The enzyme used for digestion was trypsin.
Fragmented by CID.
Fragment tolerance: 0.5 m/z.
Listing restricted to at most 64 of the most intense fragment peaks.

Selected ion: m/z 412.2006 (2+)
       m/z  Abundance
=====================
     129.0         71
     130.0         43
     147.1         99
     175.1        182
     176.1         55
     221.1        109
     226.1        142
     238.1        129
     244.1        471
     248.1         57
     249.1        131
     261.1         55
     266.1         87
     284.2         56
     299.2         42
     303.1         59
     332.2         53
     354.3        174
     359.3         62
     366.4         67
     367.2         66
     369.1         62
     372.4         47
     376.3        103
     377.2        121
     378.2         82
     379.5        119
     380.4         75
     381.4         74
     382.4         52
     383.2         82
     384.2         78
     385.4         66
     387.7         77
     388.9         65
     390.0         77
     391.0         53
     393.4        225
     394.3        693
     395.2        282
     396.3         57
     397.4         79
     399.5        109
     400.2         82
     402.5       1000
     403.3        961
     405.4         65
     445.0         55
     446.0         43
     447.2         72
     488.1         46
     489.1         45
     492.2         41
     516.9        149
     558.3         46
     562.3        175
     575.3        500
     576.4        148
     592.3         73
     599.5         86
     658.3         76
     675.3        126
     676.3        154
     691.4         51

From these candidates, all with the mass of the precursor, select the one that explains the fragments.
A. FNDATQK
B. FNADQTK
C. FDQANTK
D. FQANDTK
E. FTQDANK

Option E: FTQDANK.

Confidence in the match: very high, 99%
Ion assignments: {"147.1": "y1", "221.1": "a2", "244.1": "y2-NH3", "249.1": "b2", "261.1": "y2", "332.2": "y3", "377.2": "b3", "403.3": "prec-H2O 2+", "447.2": "y4", "492.2": "b4", "558.3": "y5-NH3", "575.3": "y5", "576.4": "y5 M+1", "658.3": "y6-H2O", "676.3": "y6"}